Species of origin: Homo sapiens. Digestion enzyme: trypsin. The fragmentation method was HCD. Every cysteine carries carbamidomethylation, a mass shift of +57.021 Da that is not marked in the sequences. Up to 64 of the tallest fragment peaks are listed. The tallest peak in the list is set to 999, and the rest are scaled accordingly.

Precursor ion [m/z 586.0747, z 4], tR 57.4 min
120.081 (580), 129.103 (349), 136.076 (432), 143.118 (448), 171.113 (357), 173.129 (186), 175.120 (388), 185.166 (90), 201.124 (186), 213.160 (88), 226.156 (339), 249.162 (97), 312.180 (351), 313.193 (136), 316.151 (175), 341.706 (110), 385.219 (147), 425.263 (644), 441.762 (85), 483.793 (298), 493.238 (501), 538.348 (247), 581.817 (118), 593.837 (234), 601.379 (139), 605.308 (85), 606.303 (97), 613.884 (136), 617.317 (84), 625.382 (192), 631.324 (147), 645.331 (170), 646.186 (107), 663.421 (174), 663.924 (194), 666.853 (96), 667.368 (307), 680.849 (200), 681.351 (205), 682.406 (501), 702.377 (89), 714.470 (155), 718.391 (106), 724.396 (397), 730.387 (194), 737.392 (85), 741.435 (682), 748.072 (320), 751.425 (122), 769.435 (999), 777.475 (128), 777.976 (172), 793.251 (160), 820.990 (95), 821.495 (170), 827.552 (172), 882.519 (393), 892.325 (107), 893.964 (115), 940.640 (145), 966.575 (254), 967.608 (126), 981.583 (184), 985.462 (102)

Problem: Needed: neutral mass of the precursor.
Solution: Neutral mass: 2340.270 Da; formula: (m/z − 1.00728) × 4.

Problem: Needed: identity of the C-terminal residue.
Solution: Residue: arginine (R).

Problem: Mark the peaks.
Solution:
mz,ion
769.435,y7
425.263,y3
682.406,y6
143.118,a2
724.396,y18^3+
882.519,y8
175.120,y1
171.113,b2
312.180,y2
748.072,y19^3+
538.348,y4
681.351,b11^2+ M+1
680.849,b11^2+
730.387,b12^2+
625.382,y5
173.129,int LS-CO
201.124,int LS
981.583,y9
385.219,y7^2+
313.193,y5^2+
751.425,y7-H2O
581.817,precursor-NH3^4+
893.964,b16-NH3^2+
341.706,y6^2+
185.166,int IV-CO
213.160,int IV
441.762,y8^2+

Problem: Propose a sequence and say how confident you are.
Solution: VACTN[Deamidated]WKRVMIVLSGSLLHR
Probability: 99%

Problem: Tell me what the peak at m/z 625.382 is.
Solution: What appears at m/z 625.382 is y5, namely the last 5 residues (SLLHR), charge 1+.